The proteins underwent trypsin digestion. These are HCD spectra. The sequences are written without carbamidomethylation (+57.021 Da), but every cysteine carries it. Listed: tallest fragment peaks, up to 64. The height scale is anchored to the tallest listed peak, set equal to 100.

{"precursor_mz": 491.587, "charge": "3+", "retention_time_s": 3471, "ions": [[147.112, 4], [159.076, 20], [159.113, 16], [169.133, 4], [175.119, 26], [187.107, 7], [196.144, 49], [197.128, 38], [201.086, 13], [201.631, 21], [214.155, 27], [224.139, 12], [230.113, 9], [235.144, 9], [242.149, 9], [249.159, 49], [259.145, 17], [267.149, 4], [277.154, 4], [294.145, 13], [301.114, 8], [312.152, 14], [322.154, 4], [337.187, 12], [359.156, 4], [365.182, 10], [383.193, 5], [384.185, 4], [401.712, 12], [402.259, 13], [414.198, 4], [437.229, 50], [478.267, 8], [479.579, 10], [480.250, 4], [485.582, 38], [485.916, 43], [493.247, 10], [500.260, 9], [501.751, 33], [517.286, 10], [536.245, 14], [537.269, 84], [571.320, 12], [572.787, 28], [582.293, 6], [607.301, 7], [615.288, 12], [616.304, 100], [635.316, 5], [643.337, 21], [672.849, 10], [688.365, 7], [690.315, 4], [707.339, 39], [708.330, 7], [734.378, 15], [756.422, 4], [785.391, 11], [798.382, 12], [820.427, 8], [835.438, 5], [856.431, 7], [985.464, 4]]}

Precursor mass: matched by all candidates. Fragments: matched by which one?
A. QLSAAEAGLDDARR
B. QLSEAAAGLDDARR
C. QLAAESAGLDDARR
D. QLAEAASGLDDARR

The peptide is QLSAAEAGLDDARR (A).

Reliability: high, 99%
Ions assigned:
| m/z | ion |
|---|---|
| 159.076 | SA internal |
| 175.119 | y1 |
| 201.086 | AE internal |
| 201.631 | y3²⁺ |
| 214.155 | a2 |
| 224.139 | b2-H2O |
| 230.113 | SAA internal |
| 242.149 | b2 |
| 259.145 | y4²⁺ |
| 312.152 | b3-NH3 |
| 359.156 | SAAE internal |
| 383.193 | b4-NH3 |
| 401.712 | y7²⁺ |
| 402.259 | y3 |
| 437.229 | y8²⁺ |
| 485.582 | precursor-H2O³⁺ |
| 485.916 | precursor-NH3³⁺ |
| 500.260 | y4-NH3 |
| 501.751 | y9²⁺ |
| 517.286 | y4 |
| 537.269 | y10²⁺ |
| 572.787 | y11²⁺ |
| 582.293 | b6-H2O |
| 607.301 | y12-H2O²⁺ |
| 615.288 | y5-NH3 |
| 616.304 | y12²⁺ |
| 672.849 | y13²⁺ |
| 785.391 | y7-NH3 |
| 856.431 | y8-NH3 |
| 985.464 | y9-NH3 |